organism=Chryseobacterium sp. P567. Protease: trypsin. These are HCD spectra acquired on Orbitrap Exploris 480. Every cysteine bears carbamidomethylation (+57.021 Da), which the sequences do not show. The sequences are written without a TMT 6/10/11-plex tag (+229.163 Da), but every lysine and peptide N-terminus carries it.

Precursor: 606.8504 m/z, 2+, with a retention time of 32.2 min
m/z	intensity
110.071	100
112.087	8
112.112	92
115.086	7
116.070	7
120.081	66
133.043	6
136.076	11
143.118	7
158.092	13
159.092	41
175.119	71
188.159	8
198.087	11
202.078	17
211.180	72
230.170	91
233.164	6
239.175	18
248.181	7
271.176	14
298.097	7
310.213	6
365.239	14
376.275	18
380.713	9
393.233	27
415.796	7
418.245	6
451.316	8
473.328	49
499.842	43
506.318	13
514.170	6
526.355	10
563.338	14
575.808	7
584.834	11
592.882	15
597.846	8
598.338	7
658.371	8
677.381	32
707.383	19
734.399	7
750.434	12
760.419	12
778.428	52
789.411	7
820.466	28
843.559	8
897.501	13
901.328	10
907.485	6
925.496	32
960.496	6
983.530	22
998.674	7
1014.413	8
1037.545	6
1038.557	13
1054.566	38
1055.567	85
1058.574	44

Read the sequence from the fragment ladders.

Precursor m/z 606.8504, charge 2+, neutral mass 1211.686 Da.

y series read C-terminus first; origin at water plus a proton (19.018):
y1 175.119: +156.101 = R
y? 707.383: +532.264 = unidentified residues
y? 820.466: +113.083 = L/I
MH+ exceeds the last y ion by 392.23, corresponding to Y with the terminal +229.16

The b ions, taken from the N-terminus, build up from a proton (1.007):
b1 393.233: +392.226 = Y with the terminal +229.16
b2 506.318: +113.085 = L/I
b3 563.338: +57.020 = G
b4 677.381: +114.043 = N
b5 778.428: +101.047 = T
b6 925.496: +147.068 = F
Taking water and the last b ion from MH+ leaves 269.19 = a mass that would fit L/I + R

Across the two ladders, b 925.496 to the complement of y 175.119: 113.09 = L/I

So the match is YLGNTFLR, and its mass works out to 1211.687 Da. These steps cannot tell L from I.

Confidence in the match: 0.99
Fragment annotation:
112.09 immonium R-NH3
120.08 immonium F
136.08 immonium Y
158.09 y1-NH3
175.12 y1
230.17 tag ion
271.18 y2-NH3
365.24 a1
393.23 b1
418.25 y3-NH3
506.32 b2
563.34 b3
597.85 p-H2O^2+
598.34 p-NH3^2+
677.38 b4
707.38 y6
750.43 a5
760.42 b5-H2O
778.43 b5
820.47 y7
897.50 a6
907.49 b6-H2O
925.50 b6